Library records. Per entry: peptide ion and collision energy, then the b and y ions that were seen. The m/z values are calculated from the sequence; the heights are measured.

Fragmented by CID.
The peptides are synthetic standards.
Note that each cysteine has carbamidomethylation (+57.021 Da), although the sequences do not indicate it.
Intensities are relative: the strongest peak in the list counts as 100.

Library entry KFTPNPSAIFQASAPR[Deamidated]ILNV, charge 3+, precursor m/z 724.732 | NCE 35
```text
232.129  3 "y2+"
345.213  1 "y3+"
356.721  1 "y6++"
377.218  2 "b3+"
471.274  2 "y9++"
478.764  2 "b9++"
535.304  3 "y10++"
552.298  7 "b10++"
588.314  4 "b5+"
608.838  4 "y11++"
616.327  10 "b11++"
651.846  26 "b12++"
665.380  6 "y12++"
695.362  19 "b13++"
700.898  1 "y13++"
712.435  60 "y6+"
730.880  5 "b14++"
783.472  11 "y7+"
792.941  1 "y15++"
843.436  3 "b8+"
857.949  6 "b16++"
870.504  15 "y8+"
898.489  1 "y17++"
914.491  14 "b17++"
941.541  7 "y9+"
949.013  1 "y18++"
956.520  6 "b9+"
971.033  100 "b18++"
1022.547  1 "y19++"
1028.055  30 "b19++"
1069.600  3 "y10+"
1103.588  2 "b10+"
1216.668  1 "y11+"
1231.647  1 "b11+"
```

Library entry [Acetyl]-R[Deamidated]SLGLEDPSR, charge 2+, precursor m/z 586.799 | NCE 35
```text
175.119  6 "y1+"
200.103  21 "b1+"
285.666  3 "b5++"
287.135  11 "b2+"
359.204  29 "y3+"
387.193  3 "y7++"
400.219  8 "b3+"
407.701  1 "b7++"
443.735  1 "y8++"
456.227  8 "b8++"
457.241  19 "b4+"
474.231  51 "y4+"
487.251  26 "y9++"
499.743  9 "b9++"
570.325  51 "b5+"
603.273  46 "y5+"
699.367  28 "b6+"
716.357  19 "y6+"
773.379  52 "y7+"
814.394  17 "b7+"
886.463  20 "y8+"
911.447  15 "b8+"
973.495  100 "y9+"
998.479  6 "b9+"
```

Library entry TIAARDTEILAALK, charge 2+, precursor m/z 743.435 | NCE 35
```text
215.139  3 "b2+"
260.197  25 "y2+"
286.176  14 "b3+"
331.234  31 "y3+"
357.213  18 "b4+"
365.198  2 "b7++"
379.245  7 "y7++"
402.271  42 "y4+"
429.768  6 "y8++"
486.261  23 "b9++"
487.282  8 "y9++"
513.314  15 "b5+"
515.355  40 "y5+"
542.803  25 "b10++"
565.332  16 "y10++"
578.322  43 "b11++"
600.851  22 "y11++"
613.841  37 "b12++"
628.439  62 "y6+"
636.370  65 "y12++"
670.383  26 "b13++"
692.912  16 "y13++"
729.389  85 "b7+"
757.482  27 "y7+"
858.432  70 "b8+"
971.516  64 "b9+"
973.556  40 "y9+"
1084.600  40 "b10+"
1129.658  21 "y10+"
1155.637  51 "b11+"
1200.695  18 "y11+"
1226.674  100 "b12+"
1271.732  23 "y12+"
1339.758  69 "b13+"
```

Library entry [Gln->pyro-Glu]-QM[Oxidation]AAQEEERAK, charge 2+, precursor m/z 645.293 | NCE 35
```text
218.150  5 "y2+"
259.075  23 "b2+"
330.112  100 "b3+"
374.251  49 "y3+"
381.193  1 "y6++"
401.149  42 "b4+"
445.222  5 "y7++"
480.741  37 "y8++"
503.294  62 "y4+"
516.259  33 "y9++"
529.208  20 "b5+"
536.722  8 "b9++"
572.240  3 "b10++"
589.777  4 "y10++"
632.336  69 "y5+"
658.250  30 "b6+"
761.379  77 "y6+"
787.293  8 "b7+"
889.437  53 "y7+"
916.335  5 "b8+"
960.474  15 "y8+"
1031.512  6 "y9+"
1072.436  19 "b9+"
1143.474  19 "b10+"
```

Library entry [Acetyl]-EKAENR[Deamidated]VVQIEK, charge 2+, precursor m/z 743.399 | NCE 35
```text
276.155  13 "y2+"
300.155  4 "b2+"
371.193  10 "b3+"
389.239  21 "y3+"
435.719  2 "b7++"
436.764  2 "y7++"
485.254  8 "b8++"
493.785  4 "y8++"
500.235  32 "b4+"
517.298  37 "y4+"
549.283  1 "b9++"
593.825  6 "y10++"
605.825  16 "b10++"
614.278  14 "b5+"
616.366  31 "y5+"
657.872  37 "y11++"
670.346  3 "b11++"
715.435  100 "y6+"
771.363  6 "b6+"
870.432  6 "b7+"
872.520  8 "y7+"
969.500  10 "b8+"
986.563  30 "y8+"
1097.559  22 "b9+"
1115.605  19 "y9+"
1186.643  21 "y10+"
1210.643  10 "b10+"
1339.685  18 "b11+"
```

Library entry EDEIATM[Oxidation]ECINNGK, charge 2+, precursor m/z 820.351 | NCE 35
```text
245.077  2 "b2+"
318.177  13 "y3+"
374.119  15 "b3+"
417.692  1 "y7++"
432.220  40 "y4+"
487.203  14 "b4+"
491.210  5 "y8++"
541.734  2 "y9++"
545.304  26 "y5+"
558.241  15 "b5+"
577.252  4 "y10++"
633.794  10 "y11++"
659.288  8 "b6+"
698.316  6 "y12++"
705.335  37 "y6+"
755.829  9 "y13++"
806.324  15 "b7+"
834.377  41 "y7+"
935.366  18 "b8+"
981.413  35 "y8+"
1082.460  100 "y9+"
1095.397  16 "b9+"
1153.498  91 "y10+"
1208.481  20 "b10+"
1266.582  7 "y11+"
1322.524  15 "b11+"
1436.567  11 "b12+"
1493.588  6 "b13+"
```

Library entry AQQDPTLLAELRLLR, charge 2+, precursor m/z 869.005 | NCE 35
```text
647.914  100 "y11++"
670.472  4 "y5+"
754.373  1 "b7+"
833.486  1 "y14++"
1562.890  2 "b14+"
```